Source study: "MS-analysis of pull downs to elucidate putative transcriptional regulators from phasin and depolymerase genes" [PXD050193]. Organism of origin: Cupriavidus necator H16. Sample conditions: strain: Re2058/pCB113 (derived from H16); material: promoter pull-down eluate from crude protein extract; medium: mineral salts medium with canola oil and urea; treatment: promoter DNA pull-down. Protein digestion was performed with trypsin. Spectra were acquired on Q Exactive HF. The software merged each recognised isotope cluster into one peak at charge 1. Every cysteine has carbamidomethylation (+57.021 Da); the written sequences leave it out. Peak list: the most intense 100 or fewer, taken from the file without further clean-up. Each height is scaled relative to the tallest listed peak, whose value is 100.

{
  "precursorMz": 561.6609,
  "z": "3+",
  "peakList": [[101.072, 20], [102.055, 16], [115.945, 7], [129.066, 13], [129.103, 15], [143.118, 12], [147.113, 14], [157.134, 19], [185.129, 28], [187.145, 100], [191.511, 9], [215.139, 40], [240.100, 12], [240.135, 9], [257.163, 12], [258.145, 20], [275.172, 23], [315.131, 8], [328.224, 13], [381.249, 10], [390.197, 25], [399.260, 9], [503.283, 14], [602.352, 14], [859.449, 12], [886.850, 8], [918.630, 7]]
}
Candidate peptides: {"TLLALAAGLEQVLDQK": "confident, 99%"}
Error: -0.3 ppm; Backbone bonds with an ion: 9 of 15; Source protein: PhoH family protein (H16_A2270, Q0K9F4); Position in protein: 387-402; Species: Cupriavidus necator
Fragment ions: 147.11 y1 +K, 275.17 y2 +Q, 390.20 y3 +D, 503.28 y4 +L, 602.35 y5 +V, 859.45 y7 +EQ, 215.14 b2 +TL, 328.22 b3 +L, 399.26 b4 +A, 129.10 y1-H2O, 257.16 y2-H2O, 258.15 y2-NH3, 381.25 b4-H2O, 187.15 a2, 129.07 internal-AG, 157.13 internal-LA-CO, 185.13 internal-LA, 101.07 immonium Q, 102.06 immonium E